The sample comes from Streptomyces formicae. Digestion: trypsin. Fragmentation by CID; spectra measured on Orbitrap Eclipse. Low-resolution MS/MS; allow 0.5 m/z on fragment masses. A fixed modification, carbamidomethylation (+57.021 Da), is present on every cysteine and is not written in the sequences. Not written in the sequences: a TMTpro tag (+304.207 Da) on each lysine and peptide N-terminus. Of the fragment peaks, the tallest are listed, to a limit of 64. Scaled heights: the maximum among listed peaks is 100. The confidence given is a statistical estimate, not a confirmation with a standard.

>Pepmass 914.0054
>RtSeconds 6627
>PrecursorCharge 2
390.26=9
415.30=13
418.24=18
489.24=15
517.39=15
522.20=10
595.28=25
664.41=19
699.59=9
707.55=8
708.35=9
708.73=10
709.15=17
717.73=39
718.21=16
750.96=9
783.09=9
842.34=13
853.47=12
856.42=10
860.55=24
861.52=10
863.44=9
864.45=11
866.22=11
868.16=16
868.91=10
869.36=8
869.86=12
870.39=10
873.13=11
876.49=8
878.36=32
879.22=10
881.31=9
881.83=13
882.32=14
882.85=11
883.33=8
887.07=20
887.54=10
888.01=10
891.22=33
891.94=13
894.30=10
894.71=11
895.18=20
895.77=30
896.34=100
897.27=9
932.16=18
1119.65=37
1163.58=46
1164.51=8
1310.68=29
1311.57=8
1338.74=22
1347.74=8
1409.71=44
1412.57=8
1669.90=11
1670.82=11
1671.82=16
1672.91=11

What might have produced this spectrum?
IVFPVSIYDAENR
Confidence: 98%

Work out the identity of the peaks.
390.26: a1; 418.24: y3 or b1; 489.24: y4; 517.39: b2; 664.41: b3; 860.55: b5; 861.52: b5 isotope; 1163.58: y10; 1164.51: y10 isotope; 1310.68: y11; 1311.57: y11 isotope; 1338.74: b9; 1409.71: y12

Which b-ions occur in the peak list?
b2, b3, b5 and b9.

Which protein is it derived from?
Tellurium resistance protein TerD (KY5_3687, A0A291QB67), residues 105 to 117; number of other genes with the same peptide: 1.

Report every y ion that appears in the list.
y4, y10, y11 and y12.